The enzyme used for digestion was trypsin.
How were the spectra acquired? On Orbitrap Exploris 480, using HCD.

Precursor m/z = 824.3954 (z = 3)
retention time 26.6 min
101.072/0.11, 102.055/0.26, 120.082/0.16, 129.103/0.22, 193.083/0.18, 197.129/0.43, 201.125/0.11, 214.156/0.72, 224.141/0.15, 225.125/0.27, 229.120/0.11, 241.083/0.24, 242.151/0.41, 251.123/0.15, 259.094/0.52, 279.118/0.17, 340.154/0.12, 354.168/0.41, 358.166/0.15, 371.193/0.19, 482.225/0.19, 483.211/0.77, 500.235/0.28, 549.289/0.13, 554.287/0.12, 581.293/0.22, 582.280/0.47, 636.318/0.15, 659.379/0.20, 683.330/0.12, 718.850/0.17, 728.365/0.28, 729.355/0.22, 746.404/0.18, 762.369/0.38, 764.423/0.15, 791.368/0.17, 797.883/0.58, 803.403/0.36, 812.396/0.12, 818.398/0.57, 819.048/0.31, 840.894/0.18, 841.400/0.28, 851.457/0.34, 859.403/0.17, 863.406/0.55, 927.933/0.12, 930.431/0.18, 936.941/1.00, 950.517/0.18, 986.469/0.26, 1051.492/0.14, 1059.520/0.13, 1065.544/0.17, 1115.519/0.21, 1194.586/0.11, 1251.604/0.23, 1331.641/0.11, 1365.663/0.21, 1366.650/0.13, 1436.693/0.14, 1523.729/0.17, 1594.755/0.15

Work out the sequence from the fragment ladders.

The precursor at m/z 824.3954, charge 3+, has a neutral mass of 2470.164 Da.

y ladder (C-terminus first), start = water + proton (19.018):
y2 193.083: +174.065 = a gap consistent with A + C, or S + S
y? 549.289: +356.206 = an unread stretch
y? 636.318: +87.029 = S
y? 764.423: +128.105 = K
y? 851.457: +87.034 = S
y? 950.517: +99.060 = V
y? 1065.544: +115.027 = D
y? 1194.586: +129.042 = E
y? 1251.604: +57.018 = G
y? 1365.663: +114.059 = N
y? 1436.693: +71.030 = A
y? 1523.729: +87.036 = S
y? 1594.755: +71.026 = A
The whole peptide (MH+) lies 876.42 above the last y ion, matching an unread stretch

b ladder from the N-terminus, baseline proton = 1.007:
b2 242.151: +241.144 = a gap consistent with L/I + Q
b3 371.193: +129.042 = E
b4 500.235: +129.042 = E

From b 500.235, y 1594.755 and the neutral mass: 377.19 = an unread stretch

Result: (241.144 Da)EE(377.19 Da)ASANGEDVSKS(356.206 Da)(174.065 Da), incomplete where a mass is shown.

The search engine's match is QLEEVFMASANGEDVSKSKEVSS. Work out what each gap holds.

- QL: calculated 241.143, observed 241.144
- VFM: calculated 377.177, observed 377.19
- KEV: calculated 356.206, observed 356.206
- SS: calculated 174.064, observed 174.065
The whole peptide comes to 2470.153 Da, against 2470.164 measured.

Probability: 99%
Annotation:
| m/z | ion |
|---|---|
| 193.083 | y2 |
| 549.289 | y5 |
| 636.318 | y6 |
| 764.423 | y7 |
| 851.457 | y8 |
| 950.517 | y9 |
| 1065.544 | y10 |
| 1194.586 | y11 |
| 1251.604 | y12 |
| 1365.663 | y13 |
| 683.330 | y13^2 |
| 1436.693 | y14 |
| 718.850 | y14^2 |
| 1523.729 | y15 |
| 762.369 | y15^2 |
| 1594.755 | y16 |
| 797.883 | y16^2 |
| 863.406 | y17^2 |
| 936.941 | y18^2 |
| 986.469 | y19^2 |
| 1115.519 | y21^2 |
| 242.151 | b2 |
| 371.193 | b3 |
| 500.235 | b4 |
| 746.404 | y7-H2O |
| 927.933 | y18-H2O^2 |
| 224.141 | b2-H2O |
| 225.125 | b2-NH3 |
| 354.168 | b3-NH3 |
| 482.225 | b4-H2O |
| 483.211 | b4-NH3 |
| 581.293 | b5-H2O |
| 582.280 | b5-NH3 |
| 728.365 | b6-H2O |
| 729.355 | b6-NH3 |
| 859.403 | b7-H2O |
| 930.431 | b8-H2O |
| 101.072 | a1 |
| 214.156 | a2 |
| 818.398 | p-H2O^3 |
| 201.125 | int EV-CO |
| 229.120 | int EV |
| 241.083 | int EE-H2O |
| 251.123 | int FM-CO |
| 259.094 | int EE |
| 279.118 | int FM |
| 102.055 | E immonium |
| 120.082 | F immonium |